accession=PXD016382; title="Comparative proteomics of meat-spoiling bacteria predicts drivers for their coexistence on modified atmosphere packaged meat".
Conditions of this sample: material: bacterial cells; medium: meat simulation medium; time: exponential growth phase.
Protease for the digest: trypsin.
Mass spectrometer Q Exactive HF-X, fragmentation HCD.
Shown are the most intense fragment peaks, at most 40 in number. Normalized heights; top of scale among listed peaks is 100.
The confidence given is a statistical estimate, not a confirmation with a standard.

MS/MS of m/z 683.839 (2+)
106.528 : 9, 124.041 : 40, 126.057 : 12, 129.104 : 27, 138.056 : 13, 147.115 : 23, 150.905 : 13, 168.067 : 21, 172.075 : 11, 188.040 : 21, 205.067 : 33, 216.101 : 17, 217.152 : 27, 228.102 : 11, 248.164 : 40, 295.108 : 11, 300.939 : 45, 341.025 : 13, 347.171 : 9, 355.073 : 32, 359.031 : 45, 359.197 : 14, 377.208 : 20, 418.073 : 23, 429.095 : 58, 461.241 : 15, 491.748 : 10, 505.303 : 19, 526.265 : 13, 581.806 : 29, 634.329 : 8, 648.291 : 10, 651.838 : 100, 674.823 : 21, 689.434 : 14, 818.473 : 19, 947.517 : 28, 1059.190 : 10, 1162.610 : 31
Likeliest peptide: GM(+15.99)SQEEALKETK (confidence 99%)
PTMs: oxidation on M2
Chemical formula: C55H95N15O23S
Calculated mass: 1365.6446 Da
Explained intensity: 45%
Bonds covered: 8 of 11
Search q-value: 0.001
Source protein: M15 family metallopeptidase (RAK27_00980, A0AAW9JXZ7)
Residues: 142-153
Measured neutral mass: 1365.663 Da
Stretches of unproven order: G1-M2, S3-Q4, A7-L8
Fragment ions:
  129.10 y1-H2O
  147.12 y1
  205.07 b2
  228.10 b3-CH4SO
  248.16 y2
  359.20 y3-H2O
  377.21 y3
  505.30 y4
  581.81 y10++
  651.84 prec-CH4SO++
  689.43 y6
  818.47 y7
  947.52 y8
  1162.61 y10